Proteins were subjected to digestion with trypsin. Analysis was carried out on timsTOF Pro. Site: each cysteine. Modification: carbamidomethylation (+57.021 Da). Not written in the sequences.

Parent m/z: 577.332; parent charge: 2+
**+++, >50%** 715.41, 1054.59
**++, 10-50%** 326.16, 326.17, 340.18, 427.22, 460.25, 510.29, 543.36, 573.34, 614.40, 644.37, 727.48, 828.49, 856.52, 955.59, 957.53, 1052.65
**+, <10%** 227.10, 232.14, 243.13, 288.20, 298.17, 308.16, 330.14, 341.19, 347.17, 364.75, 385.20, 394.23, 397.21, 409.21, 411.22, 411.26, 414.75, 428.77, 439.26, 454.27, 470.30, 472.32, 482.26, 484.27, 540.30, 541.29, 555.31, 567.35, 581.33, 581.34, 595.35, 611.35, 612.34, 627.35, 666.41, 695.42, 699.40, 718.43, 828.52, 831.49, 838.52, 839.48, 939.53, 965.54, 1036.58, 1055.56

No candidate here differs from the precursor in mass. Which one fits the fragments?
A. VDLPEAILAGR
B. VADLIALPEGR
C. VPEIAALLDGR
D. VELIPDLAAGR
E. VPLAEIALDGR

C. The b and y ions that match come to 2 for A, 2 for B, 14 for C, 2 for D and 7 for E.

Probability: 99%
Assigned peaks:
| m/z | ion |
|---|---|
| 227.10 | int(PE) |
| 232.14 | y2 |
| 243.13 | int(EI) |
| 298.17 | a3 |
| 308.16 | b3-18 |
| 326.17 | b3 |
| 330.14 | y3-17 |
| 340.18 | int(PEI) |
| 347.17 | y3 |
| 411.22 | int(PEIA) |
| 411.26 | a4 |
| 414.75 | y8^2 |
| 439.26 | b4 |
| 460.25 | y4 |
| 482.26 | int(PEIAA) |
| 510.29 | b5 |
| 573.34 | y5 |
| 581.33 | b6 |
| 595.35 | int(PEIAAL) |
| 627.35 | y6-17 |
| 644.37 | y6 |
| 715.41 | y7 |
| 828.49 | y8 |
| 939.53 | y9-18 |
| 957.53 | y9 |
| 1036.58 | y10-18 |
| 1054.59 | y10 |